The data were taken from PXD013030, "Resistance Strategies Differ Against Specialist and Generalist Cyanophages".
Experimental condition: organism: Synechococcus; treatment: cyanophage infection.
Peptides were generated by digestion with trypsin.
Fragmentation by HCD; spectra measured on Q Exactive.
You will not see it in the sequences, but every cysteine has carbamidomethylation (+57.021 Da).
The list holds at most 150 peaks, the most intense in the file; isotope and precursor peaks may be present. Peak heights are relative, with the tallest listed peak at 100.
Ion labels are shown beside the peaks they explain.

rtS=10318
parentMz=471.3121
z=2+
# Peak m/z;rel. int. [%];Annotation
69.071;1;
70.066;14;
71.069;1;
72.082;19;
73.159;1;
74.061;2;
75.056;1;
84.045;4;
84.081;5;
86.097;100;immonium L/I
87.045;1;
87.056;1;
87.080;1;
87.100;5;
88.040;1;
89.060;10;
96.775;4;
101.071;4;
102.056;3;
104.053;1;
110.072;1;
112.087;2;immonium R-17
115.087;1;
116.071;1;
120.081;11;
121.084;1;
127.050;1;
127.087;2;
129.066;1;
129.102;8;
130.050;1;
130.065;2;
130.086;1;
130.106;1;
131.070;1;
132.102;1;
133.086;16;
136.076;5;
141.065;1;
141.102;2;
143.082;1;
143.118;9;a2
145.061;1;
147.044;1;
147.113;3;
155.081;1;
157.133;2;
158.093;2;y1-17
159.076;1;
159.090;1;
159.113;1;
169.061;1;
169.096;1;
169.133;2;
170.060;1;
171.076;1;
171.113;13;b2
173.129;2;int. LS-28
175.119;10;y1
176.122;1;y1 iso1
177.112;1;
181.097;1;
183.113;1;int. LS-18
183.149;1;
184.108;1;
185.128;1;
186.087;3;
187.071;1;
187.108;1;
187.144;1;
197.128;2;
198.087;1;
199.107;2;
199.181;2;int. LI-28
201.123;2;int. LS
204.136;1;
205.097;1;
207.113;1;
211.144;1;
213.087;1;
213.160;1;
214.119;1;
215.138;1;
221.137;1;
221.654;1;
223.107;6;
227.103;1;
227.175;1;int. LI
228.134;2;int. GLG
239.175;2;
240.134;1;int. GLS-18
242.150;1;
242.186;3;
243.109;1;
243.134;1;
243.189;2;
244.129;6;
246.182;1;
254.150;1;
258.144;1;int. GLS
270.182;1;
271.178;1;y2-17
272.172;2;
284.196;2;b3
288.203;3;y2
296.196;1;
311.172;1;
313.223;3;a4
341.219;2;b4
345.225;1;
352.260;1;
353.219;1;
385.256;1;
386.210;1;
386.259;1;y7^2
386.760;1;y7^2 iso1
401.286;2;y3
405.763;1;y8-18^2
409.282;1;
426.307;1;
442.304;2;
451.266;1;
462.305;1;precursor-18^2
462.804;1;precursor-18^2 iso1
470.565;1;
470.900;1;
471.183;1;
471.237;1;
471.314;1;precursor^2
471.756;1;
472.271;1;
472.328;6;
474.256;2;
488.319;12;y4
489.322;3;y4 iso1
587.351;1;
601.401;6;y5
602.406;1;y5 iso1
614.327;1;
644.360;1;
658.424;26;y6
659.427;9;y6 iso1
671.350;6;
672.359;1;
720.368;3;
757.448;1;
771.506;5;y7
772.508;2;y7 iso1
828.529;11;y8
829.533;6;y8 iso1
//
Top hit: LGLGLSLIR
Reliability: 0.99
Not ruled out: nothing close
Molecular formula: C43H80N12O11 | Calculated monoisotopic mass: 940.6070 Da | Mass error: +2.9 ppm | Share of listed intensity explained: 51% | Bonds covered: 8 of 8 | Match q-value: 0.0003 | Order taken from the database: none